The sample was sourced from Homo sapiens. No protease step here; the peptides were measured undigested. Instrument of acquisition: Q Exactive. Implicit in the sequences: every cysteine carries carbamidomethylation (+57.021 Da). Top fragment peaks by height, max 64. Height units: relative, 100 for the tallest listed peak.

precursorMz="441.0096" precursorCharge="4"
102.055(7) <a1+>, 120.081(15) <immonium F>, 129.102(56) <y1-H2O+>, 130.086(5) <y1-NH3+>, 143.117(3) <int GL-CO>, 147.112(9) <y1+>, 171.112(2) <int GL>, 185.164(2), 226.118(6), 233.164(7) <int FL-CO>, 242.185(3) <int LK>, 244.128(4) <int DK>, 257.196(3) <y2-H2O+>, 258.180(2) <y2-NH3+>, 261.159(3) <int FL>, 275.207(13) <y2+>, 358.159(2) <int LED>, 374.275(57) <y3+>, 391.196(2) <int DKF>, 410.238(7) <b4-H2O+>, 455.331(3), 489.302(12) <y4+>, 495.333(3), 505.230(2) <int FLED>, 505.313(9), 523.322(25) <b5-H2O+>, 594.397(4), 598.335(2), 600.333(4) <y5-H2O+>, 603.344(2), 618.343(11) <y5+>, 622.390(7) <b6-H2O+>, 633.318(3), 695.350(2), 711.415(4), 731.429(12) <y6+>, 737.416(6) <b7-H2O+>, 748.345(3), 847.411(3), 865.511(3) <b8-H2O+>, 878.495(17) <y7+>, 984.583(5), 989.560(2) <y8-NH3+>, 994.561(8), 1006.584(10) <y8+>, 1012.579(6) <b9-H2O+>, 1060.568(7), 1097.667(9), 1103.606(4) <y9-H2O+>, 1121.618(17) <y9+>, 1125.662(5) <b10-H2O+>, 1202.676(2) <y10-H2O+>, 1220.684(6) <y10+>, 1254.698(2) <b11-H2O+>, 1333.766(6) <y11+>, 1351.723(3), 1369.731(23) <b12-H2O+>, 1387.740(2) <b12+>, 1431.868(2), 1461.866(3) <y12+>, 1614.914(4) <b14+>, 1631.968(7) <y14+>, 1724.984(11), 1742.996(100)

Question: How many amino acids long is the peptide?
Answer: 15 residues long.

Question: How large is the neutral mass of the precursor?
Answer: Using (m/z − 1.00728) × 4, the mass is 1760.009 Da.

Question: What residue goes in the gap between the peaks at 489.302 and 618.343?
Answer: The residue mass of glutamate (E) is 129.043, which matches the gap of 129.041.

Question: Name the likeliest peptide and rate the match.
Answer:
1) EGLKLVDKFLEDVKK (0.99)

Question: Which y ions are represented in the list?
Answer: y1, y2, y3, y4, y5, y6, y7, y8, y9, y10, y11, y12 and y14.

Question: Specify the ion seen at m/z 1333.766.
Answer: The peak at m/z 1333.766 comes from y11+, that is, the last 11 residues (LVDKFLEDVKK), charge 1+.

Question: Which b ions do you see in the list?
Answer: b12 and b14.